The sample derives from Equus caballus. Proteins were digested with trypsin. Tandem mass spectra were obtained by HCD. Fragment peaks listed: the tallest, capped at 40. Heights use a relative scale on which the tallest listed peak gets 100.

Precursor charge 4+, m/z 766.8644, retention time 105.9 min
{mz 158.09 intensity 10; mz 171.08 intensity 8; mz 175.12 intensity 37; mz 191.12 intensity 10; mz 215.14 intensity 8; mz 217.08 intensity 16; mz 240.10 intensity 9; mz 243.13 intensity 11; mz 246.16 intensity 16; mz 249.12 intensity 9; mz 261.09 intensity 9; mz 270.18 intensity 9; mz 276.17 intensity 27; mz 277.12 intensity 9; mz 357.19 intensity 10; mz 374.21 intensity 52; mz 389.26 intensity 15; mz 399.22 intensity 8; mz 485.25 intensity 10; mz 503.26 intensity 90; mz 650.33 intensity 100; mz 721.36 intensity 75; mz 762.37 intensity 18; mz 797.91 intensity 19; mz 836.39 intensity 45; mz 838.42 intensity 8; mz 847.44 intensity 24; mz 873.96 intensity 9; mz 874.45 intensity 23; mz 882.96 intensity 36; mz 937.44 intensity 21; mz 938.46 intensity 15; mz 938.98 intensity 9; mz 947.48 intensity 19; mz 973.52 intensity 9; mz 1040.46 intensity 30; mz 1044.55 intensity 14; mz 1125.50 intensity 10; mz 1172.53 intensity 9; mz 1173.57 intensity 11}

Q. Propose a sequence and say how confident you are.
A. FKLEEDYDMEAVLRSLGMTDAFEQAR 0.99

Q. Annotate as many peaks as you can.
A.
158.09,y_1-NH3
175.12,y_1
215.14,LE-CO internal
217.08,TD internal
243.13,LE internal
246.16,y_2
249.12,FE-CO internal
261.09,ME internal
276.17,b_2
277.12,FE internal
357.19,y_3-NH3
374.21,y_3
389.26,b_3
485.25,y_4-H2O
503.26,y_4
650.33,y_5
721.36,y_6
762.37,b_6
797.91,y_14++
836.39,y_7
847.44,y_15++
873.96,y_16-H2O++
874.45,y_16-NH3++
882.96,y_16++
937.44,y_8
947.48,y_17++
1040.46,b_8
1125.50,y_10

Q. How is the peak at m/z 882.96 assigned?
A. The signal at m/z 882.96 corresponds to y_16++, namely the last 16 residues (AVLRSLGMTDAFEQAR), charge 2+.

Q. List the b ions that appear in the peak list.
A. b2, b3, b6 and b8.

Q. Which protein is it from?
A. Serpin B6 (SERPINB6, A0A9L0SEM8), residues 383 to 408.